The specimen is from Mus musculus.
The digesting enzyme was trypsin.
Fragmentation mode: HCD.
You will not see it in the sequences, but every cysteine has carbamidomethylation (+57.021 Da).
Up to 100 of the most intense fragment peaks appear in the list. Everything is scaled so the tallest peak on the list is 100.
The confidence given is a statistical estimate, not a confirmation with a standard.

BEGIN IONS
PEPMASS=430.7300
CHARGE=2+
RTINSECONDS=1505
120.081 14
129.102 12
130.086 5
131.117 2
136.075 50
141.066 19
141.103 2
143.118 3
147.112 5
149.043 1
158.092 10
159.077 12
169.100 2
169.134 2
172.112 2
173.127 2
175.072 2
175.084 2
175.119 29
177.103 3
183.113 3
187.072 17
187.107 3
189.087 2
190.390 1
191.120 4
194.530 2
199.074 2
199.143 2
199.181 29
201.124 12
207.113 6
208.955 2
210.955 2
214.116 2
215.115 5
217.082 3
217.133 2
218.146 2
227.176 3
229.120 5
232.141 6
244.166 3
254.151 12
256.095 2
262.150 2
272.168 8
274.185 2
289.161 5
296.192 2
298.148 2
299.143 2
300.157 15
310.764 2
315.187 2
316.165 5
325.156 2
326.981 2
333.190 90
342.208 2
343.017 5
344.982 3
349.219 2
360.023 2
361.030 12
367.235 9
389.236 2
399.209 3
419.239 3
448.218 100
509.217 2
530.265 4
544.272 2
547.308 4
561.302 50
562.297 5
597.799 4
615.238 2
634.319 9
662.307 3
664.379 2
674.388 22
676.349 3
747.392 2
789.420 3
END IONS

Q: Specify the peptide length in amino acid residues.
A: It contains 8 residues.

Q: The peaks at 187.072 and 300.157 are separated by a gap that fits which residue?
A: gap=113.085; residue=leucine or isoleucine (L/I); residue mass=113.084

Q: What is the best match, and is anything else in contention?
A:
* ADLIDTGR 99%

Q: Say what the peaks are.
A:
- y1, 175.119
- y2, 232.141
- y3, 333.190
- y4, 448.218
- y5, 561.302
- y6, 674.388
- y7, 789.420
- b2, 187.072
- b3, 300.157
- y1-NH3, 158.092
- y2-NH3, 215.115
- y3-NH3, 316.165
- y5-NH3, 544.272
- a2, 159.077
- DT-CO internal, 189.087
- DT-H2O internal, 199.074
- LI-CO internal, 199.181
- DL-CO internal, 201.124
- DT internal, 217.082
- LI internal, 227.176
- DL internal, 229.120

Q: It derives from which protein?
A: Macrophage scavenger receptor types I and II (Msr1, Q3U2C3), residues 137 to 144.